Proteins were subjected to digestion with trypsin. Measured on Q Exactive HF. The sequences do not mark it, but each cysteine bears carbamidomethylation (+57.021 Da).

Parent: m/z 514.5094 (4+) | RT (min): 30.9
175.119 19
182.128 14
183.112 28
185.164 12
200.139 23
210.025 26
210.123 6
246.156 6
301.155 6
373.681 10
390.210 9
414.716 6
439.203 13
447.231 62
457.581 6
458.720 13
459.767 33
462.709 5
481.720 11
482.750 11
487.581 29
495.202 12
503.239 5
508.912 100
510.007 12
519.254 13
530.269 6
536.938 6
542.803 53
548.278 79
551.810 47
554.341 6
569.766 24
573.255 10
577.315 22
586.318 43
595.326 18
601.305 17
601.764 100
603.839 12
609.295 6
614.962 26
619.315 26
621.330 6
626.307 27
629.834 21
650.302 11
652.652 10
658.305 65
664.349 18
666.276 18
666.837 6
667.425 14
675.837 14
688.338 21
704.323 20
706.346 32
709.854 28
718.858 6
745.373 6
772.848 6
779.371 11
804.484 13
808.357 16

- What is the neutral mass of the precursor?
  From (m/z − 1.00728) × 4 we get 2054.008 Da.

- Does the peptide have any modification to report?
  Modifications to report: none.

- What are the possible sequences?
  RVLGQLHGGPSSCSATGTNR
P(correct): 99%

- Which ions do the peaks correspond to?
  175.119: y1, 301.155: y6-H2O^2, 390.210: y3, 447.231: y4, 459.767: b9^2, 510.007: parent-H2O^4, 530.269: y5-H2O, 536.938: b16^3, 542.803: b11-H2O^2, 548.278: y5, 551.810: b11^2, 554.341: b5, 586.318: b12-H2O^2, 595.326: b12^2, 601.305: y6-H2O, 619.315: y6, 667.425: b6, 688.338: y7-H2O, 706.346: y7, 709.854: b14-H2O^2, 718.858: b14^2, 745.373: b15-H2O^2, 804.484: b7

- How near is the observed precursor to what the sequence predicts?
  Referenced to the computed m/z of 514.5092, the error is +0.4 ppm.